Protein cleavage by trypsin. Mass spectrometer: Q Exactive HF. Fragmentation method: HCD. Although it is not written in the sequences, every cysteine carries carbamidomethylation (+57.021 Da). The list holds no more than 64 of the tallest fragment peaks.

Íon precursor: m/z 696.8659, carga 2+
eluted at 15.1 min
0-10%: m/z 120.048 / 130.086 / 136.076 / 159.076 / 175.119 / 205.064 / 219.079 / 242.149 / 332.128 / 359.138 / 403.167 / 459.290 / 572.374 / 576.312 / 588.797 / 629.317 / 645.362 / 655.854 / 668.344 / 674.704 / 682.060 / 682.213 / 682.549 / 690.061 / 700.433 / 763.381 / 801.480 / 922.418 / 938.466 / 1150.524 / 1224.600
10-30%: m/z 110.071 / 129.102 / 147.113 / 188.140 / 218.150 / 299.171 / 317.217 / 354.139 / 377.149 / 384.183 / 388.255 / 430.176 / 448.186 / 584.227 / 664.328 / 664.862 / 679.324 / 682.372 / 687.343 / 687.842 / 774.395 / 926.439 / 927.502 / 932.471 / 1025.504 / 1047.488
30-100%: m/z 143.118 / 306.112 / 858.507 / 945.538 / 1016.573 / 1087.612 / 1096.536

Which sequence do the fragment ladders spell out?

The neutral mass calculated from the precursor m/z 696.8659 and charge 2+ is 1391.717 Da.

y series, read from the C-terminus, beginning at water plus a proton (19.018):
y1 147.113: +128.095 = K
y2 218.150: +71.037 = A
y3 317.217: +99.067 = V
y4 388.255: +71.038 = A
y5 459.290: +71.035 = A
y6 572.374: +113.084 = L/I
y7 700.433: +128.059 = Q
y8 801.480: +101.047 = T
y9 858.507: +57.027 = G
y10 945.538: +87.031 = S
y11 1016.573: +71.035 = A
y12 1087.612: +71.039 = A
Delta (MH+ - last y): 305.11 = a gap, left open

b ladder as read from the N-terminus, with a proton (1.007) as the base:
b2 159.076: +158.069 = a gap (could be A + S, or G + T, in either order)
b3 306.112: +147.036 = M(+15.99)
b4 377.149: +71.037 = A
b5 448.186: +71.037 = A

Together the steps give <gap 158.069>M(+15.99)AASGTQLAAVAK, with each open stretch written as its mass. L stands for leucine or isoleucine, which have the same mass.

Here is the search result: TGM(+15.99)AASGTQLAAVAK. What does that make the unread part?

158.069: TG, 158.069 by calculation
The peptide's calculated mass is 1391.708 Da.

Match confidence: fairly confident, 90%
Marked peaks: 129.102 [y(1)-H2O+]; 130.086 [y(1)-NH3+]; 147.113 [y(1)+]; 159.076 [b(2)+]; 205.064 [int. GM(+15.99)]; 218.150 [y(2)+]; 219.079 [int. M(+15.99)A]; 242.149 [int. QL]; 306.112 [b(3)+]; 317.217 [y(3)+]; 359.138 [b(4)-H2O+]; 377.149 [b(4)+]; 388.255 [y(4)+]; 430.176 [b(5)-H2O+]; 448.186 [b(5)+]; 459.290 [y(5)+]; 572.374 [y(6)+]; 664.862 [precursor-CH4SO++]; 700.433 [y(7)+]; 801.480 [y(8)+]; 858.507 [y(9)+]; 945.538 [y(10)+]; 1016.573 [y(11)+]; 1087.612 [y(12)+]